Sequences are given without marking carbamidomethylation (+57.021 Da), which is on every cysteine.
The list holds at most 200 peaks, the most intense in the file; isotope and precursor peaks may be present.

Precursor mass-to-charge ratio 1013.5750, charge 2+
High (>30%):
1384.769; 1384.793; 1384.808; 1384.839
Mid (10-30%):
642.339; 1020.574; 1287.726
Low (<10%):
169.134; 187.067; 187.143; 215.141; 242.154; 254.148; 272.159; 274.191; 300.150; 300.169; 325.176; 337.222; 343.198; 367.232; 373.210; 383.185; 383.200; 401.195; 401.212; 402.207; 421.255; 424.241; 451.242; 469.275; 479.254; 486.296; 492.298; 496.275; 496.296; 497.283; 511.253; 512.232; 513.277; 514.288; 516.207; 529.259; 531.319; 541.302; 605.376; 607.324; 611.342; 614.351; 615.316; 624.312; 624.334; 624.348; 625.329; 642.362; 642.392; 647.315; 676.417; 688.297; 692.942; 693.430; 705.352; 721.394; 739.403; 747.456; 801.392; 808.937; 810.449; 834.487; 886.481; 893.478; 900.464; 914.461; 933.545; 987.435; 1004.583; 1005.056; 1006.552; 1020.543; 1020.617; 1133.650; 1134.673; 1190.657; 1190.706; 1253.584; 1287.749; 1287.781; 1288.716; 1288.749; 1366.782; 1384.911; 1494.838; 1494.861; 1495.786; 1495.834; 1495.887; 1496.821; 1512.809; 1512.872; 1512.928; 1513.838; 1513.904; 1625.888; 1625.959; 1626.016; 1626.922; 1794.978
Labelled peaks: 187.143 a2 | 215.141 b2 | 254.148 b3-H2O | 272.159 b3 | 274.191 y2 | 343.198 internal SAAL | 373.210 a4 | 383.185 b4-H2O | 401.195 b4 | 421.255 y3 | 486.296 a5 | 492.298 y4 | 496.275 b5-H2O | 497.283 b5-H2O isotope | 514.288 b5 | 541.302 internal PGLSVS | 605.376 y5 | 614.351 a6 | 624.334 b6-H2O | 625.329 b6-NH3 | 642.339 b6 | 676.417 y6 | 721.394 b7-H2O | 739.403 b7 | 747.456 y7 | 834.487 y8 | 893.478 b9 | 933.545 y9 | 1004.583 precursor-H2O²⁺ | 1005.056 precursor-NH3²⁺ | 1006.552 b10 | 1020.574 y10 | 1133.650 y11 | 1190.706 y12 | 1287.749 y13 | 1288.749 y13 isotope | 1366.782 y14-H2O | 1384.793 y14 | 1494.838 y15-H2O | 1495.834 y15-H2O isotope | 1512.872 y15 | 1625.959 y16 | 1794.978 y18-NH3
Candidate: TLGELQPPGLSVSAALAFVR, 99%
Stretches of unproven order: T1-L2, V19-R20

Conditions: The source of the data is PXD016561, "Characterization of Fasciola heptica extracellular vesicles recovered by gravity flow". Organism(s): Fasciola hepatica. Conditions of this sample: material: extracellular vesicles from excretory-secretory products; time: adult stage, 5 h culture; extract: gravity flow dialysis isolation. Digestion was done with trypsin.